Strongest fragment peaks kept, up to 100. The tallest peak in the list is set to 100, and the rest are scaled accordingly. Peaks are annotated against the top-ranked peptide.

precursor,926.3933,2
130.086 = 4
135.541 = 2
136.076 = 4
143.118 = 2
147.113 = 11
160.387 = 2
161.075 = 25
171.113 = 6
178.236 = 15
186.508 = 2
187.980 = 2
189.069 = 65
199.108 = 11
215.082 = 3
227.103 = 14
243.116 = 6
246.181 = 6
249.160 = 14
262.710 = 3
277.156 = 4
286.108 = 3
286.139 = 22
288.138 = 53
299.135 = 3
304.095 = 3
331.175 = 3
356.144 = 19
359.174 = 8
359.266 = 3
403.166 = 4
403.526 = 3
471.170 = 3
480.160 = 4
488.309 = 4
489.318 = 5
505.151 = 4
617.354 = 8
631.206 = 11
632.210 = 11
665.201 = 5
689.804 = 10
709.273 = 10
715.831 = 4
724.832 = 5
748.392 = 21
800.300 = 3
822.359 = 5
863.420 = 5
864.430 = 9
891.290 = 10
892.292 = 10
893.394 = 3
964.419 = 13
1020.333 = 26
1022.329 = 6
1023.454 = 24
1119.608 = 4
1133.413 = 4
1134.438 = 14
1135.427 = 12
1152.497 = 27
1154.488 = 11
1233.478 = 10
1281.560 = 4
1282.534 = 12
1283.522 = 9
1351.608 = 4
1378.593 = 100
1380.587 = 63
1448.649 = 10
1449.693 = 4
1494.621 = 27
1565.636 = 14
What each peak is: 147.113 y1+ | 246.181 y2+ | 359.266 y3+ | 488.309 y4+ | 617.354 y5+ | 748.392 y6+ | 863.420 y7+ | 1023.454 y8+ | 1152.497 y9+ | 1378.593 y11+ | 689.804 y11++ | 189.069 b2+ | 288.138 b3+ | 359.174 b4+ | 130.086 y1-NH3+ | 161.075 a2+ | 143.118 int(VA-CO) | 171.113 int(VA) | 199.108 int(PE-CO) | 227.103 int(PE) | 286.139 int(VAD) | 356.144 int(PEE) | 471.170 int(DPEE) | 631.206 int(PEEC(cam)D)
Candidate: GMVADPEEC(cam)DMEELVK
Reliability: 99%
PTMs: carbamidomethylation on C9
Chemical formula: C75H122N18O30S3
Mass error: -0.9 ppm
Explained intensity: 53%
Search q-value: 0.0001
Order not shown by the fragments: G1-M2, P6-E7

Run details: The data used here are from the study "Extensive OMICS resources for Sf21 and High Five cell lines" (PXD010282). The study's record names Spodoptera frugiperda and Trichoplusia ni. Sample details: strain: High Five; material: cells; extract: tryptic peptides, high pH reversed-phase prefractionated; method: MaxQuant Andromeda peak list, HCD FTMS. enzyme=trypsin. Fragments with a clear isotope pattern were recalculated as singly charged ions.